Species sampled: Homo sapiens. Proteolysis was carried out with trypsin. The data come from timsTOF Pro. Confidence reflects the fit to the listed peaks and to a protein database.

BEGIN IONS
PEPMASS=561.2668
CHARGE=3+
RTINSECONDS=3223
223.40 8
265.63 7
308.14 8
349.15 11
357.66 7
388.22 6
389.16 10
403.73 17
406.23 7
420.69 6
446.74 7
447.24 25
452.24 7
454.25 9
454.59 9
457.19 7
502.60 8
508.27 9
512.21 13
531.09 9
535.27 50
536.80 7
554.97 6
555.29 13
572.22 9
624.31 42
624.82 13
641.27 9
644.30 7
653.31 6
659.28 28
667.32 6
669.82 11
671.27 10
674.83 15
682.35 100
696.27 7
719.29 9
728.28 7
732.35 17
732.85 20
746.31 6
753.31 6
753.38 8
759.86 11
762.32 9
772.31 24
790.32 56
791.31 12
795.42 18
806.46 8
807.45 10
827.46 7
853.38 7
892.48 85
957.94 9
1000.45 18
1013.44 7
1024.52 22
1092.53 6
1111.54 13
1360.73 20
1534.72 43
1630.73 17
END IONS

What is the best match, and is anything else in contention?
FADTHSMPLFETSAK [confident]

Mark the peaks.
388.22 -> y4-H2O, 406.23 -> y4, 446.74 -> y8++, 457.19 -> internal-THSM, 535.27 -> y5, 624.31 -> y11++, 641.27 -> b6-H2O, 659.28 -> b6, 674.83 -> y12++, 682.35 -> y6, 732.35 -> y13++, 732.85 -> y13++ 13C, 762.32 -> a7, 772.31 -> b7-H2O, 790.32 -> b7, 795.42 -> y7, 892.48 -> y8, 1000.45 -> b9, 1092.53 -> y10-H2O, 1534.72 -> y14

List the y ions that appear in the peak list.
y4, y5, y6, y7, y8, y11, y12, y13 and y14.